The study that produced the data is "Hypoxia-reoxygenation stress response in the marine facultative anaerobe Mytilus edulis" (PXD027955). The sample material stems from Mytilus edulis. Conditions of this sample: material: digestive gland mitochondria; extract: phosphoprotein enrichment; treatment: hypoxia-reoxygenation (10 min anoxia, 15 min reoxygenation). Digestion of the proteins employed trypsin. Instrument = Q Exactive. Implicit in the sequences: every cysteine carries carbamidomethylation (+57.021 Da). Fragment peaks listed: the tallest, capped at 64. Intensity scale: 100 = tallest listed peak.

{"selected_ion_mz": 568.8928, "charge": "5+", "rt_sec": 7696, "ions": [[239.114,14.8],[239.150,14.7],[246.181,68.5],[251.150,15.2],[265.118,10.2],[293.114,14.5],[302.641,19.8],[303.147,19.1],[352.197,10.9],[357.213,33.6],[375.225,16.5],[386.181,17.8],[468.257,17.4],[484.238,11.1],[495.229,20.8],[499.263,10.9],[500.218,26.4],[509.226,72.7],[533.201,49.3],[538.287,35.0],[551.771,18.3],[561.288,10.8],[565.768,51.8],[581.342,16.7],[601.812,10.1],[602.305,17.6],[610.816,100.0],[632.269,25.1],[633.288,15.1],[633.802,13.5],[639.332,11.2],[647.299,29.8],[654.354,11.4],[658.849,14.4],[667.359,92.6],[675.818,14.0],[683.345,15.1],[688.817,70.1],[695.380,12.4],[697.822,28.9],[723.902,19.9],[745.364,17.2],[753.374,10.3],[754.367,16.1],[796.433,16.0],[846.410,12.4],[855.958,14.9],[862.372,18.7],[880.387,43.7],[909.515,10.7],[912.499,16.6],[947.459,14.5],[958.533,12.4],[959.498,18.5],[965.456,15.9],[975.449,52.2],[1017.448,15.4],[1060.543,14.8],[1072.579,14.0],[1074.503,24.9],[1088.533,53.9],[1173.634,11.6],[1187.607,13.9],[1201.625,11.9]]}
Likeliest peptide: CKD(me)DVFTHLYTLIVRPDNTYEVK
How sure: uncertain
Lower-ranked matches: CKDD(me)VFTHLYTLIVRPDNTYEVK (uncertain); CK(me)DDVFTHLYTLIVRPDNTYEVK (outside chance)
The fragments leave the site open.
Fragment annotation (top candidate): 246.181 y(2) +VK; 375.225 y(3) +E; 538.287 y(4) +Y; 639.332 y(5) +T; 753.374 y(6) +N; 965.456 y(8) +PD; 561.288 y(9)^2+ +R; 610.816 y(10)^2+ +V; 667.359 y(11)^2+ +I; 723.902 y(12)^2+ +L; 855.958 y(14)^2+ +YT; 912.499 y(15)^2+ +L; 654.354 y(16)^3+ +H; 533.201 b(4); 632.269 b(5) +V; 880.387 b(7) +FT; 1017.448 b(8) +H; 509.226 b(8)^2+; 565.768 b(9)^2+ +L; 647.299 b(10)^2+ +Y; 697.822 b(11)^2+ +T; 754.367 b(12)^2+ +L; 357.213 y(3)-18; 601.812 y(10)-18^2+; 602.305 y(10)-17^2+; 658.849 y(11)-17^2+; 862.372 b(7)-18; 500.218 b(8)-18^2+; 688.817 b(11)-18^2+; 745.364 b(12)-18^2+; 239.114 internal TH; 251.150 internal HL; 265.118 internal YT; 293.114 internal YE; 352.197 internal THL; 386.181 internal FTH; 468.257 internal VRPD; 499.263 internal FTHL